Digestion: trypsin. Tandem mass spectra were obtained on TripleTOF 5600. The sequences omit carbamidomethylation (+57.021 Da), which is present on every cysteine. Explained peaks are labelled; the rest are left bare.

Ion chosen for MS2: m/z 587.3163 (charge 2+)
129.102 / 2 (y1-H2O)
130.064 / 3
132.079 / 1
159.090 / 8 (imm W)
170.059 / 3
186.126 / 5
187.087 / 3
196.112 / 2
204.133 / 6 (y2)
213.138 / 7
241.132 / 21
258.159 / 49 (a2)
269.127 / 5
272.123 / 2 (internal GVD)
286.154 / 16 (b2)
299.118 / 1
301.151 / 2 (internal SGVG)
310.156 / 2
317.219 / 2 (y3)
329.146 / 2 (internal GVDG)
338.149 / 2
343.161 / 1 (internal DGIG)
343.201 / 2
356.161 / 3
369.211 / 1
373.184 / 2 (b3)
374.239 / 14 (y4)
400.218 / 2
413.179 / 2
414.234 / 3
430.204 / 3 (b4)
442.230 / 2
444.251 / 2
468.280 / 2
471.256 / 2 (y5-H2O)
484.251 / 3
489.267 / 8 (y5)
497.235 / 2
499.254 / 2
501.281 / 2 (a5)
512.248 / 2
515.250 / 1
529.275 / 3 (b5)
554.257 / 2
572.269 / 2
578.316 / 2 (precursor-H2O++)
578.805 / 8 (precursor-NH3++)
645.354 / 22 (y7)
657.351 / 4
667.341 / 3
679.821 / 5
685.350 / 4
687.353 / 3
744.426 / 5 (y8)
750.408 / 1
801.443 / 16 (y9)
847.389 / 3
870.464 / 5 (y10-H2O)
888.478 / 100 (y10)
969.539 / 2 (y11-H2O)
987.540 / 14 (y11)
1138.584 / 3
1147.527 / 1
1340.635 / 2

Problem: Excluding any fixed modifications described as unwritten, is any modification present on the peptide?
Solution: No.

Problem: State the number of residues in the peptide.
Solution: Length: 12 residues.

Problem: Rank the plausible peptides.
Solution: WVSGVGVDGIGK (0.99)

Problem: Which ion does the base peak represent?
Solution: The peak at m/z 888.478 comes from y10, that is, the last 10 residues (SGVGVDGIGK), charge 1+.

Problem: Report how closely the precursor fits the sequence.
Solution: The theoretical m/z is 587.3168, which gives an error of -0.8 ppm.

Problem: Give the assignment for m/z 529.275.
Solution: m/z 529.275 is assigned as b5, that is, the first 5 residues (WVSGV), charge 1+.

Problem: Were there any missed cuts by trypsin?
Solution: No, none.